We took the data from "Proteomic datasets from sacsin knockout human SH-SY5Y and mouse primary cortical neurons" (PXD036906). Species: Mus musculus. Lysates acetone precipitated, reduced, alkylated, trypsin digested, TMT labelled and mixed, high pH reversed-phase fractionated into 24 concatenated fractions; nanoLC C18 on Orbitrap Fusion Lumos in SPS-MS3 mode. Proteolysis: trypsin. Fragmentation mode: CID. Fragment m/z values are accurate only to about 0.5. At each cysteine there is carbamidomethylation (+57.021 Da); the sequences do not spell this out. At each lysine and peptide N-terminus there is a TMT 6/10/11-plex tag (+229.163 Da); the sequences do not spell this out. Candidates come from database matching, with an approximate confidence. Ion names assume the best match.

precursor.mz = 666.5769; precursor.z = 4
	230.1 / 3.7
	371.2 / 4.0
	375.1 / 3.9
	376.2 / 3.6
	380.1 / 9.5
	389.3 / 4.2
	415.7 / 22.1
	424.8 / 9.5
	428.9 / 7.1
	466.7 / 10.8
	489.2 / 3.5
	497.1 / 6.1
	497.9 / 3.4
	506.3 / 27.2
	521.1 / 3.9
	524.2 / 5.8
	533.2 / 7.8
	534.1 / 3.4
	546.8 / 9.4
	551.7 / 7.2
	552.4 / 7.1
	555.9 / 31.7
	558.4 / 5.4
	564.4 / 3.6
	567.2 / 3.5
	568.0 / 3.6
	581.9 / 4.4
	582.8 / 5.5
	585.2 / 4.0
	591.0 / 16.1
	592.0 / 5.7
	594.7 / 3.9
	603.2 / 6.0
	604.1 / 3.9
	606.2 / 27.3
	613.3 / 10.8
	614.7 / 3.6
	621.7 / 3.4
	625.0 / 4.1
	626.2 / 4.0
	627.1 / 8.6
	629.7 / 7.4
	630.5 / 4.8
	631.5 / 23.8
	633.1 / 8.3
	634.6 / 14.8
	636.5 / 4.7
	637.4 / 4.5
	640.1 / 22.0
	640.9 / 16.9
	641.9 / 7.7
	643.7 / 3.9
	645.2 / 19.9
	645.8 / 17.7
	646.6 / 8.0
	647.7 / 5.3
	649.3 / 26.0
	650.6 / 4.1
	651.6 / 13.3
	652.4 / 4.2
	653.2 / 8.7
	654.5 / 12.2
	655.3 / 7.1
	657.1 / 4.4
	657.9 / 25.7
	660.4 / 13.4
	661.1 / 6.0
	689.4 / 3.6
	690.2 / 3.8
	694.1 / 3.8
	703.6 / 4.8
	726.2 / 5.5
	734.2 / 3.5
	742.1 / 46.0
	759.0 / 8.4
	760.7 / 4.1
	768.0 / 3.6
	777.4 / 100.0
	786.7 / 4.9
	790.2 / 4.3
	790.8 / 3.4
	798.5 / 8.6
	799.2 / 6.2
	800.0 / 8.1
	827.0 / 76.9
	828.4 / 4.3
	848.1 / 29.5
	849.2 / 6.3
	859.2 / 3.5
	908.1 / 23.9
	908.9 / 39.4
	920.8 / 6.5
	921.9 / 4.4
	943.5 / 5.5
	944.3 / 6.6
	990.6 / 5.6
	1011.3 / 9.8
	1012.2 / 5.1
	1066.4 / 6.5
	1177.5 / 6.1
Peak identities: b8++ 424.8, b3+ 489.2, b9++ 506.3, y9++ 546.8, b10++ 555.9, y4+ 585.2, b11++ 591.0, y15+++ 606.2, b5+ 633.1, y11++ 660.4, b6+ 690.2, y12++ 742.1, y14++ 827.0, b8+ 848.1, b8+ iso1 849.2, y15++ 908.9, b9+ 1011.3, b9+ iso1 1012.2
What it could be:
1. SGDSGGSAYVAYNIHVN[Deamidated]GVLHCR	0.85
Elemental formula: C111[13C]4H176N33[15N]O37S | Precursor error: +0.9 ppm | Intensity explained: 34% | Species: Mus musculus | Residues the ladder does not order: S1-D3, S4-G5, S7-A8, N13-I14, H15-V19, L20-R23